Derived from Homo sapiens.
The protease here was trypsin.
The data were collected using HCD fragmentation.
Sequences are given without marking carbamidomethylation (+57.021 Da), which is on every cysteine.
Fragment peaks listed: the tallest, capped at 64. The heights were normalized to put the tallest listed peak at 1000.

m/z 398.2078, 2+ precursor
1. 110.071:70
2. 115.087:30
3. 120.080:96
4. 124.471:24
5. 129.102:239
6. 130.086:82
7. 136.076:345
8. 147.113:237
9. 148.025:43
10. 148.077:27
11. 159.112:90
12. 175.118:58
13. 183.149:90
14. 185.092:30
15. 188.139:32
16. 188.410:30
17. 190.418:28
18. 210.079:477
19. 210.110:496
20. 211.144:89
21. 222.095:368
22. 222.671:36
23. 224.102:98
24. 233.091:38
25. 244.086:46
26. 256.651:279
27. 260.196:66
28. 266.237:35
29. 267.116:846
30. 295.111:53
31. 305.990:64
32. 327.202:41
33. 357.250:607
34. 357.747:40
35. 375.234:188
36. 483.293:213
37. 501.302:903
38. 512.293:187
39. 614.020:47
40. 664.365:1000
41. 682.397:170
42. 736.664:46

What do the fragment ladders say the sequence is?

For the precursor at m/z 398.2078 in charge state 2+, the neutral mass is 794.401 Da.

Stepping through the y ions from the C-terminus, beginning from water plus a proton (19.018):
y1 147.113: +128.095 = K
y2 260.196: +113.083 = L/I
y3 357.250: +97.054 = P
y5 501.302: +144.052 = possibly G + S
y6 664.365: +163.063 = Y
Difference between MH+ and the last y ion: 131.04 = M

These steps get as far as MY<144.052>PLK, leaving the gaps open. Mass does not tell L from I, so L stands for either.

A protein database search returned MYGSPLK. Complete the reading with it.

144.052 = GS (calculated 144.053)
Whole peptide: calculated 794.400 Da, measured 794.401.

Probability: 99%
Annotated peaks: 129.102 [y1-H2O]; 130.086 [y1-NH3]; 136.076 [immonium Y]; 147.113 [y1]; 183.149 [internal PL-CO]; 185.092 [internal SP]; 211.144 [internal PL]; 260.196 [y2]; 267.116 [a2]; 295.111 [b2]; 357.250 [y3]; 483.293 [y5-H2O]; 501.302 [y5]; 664.365 [y6]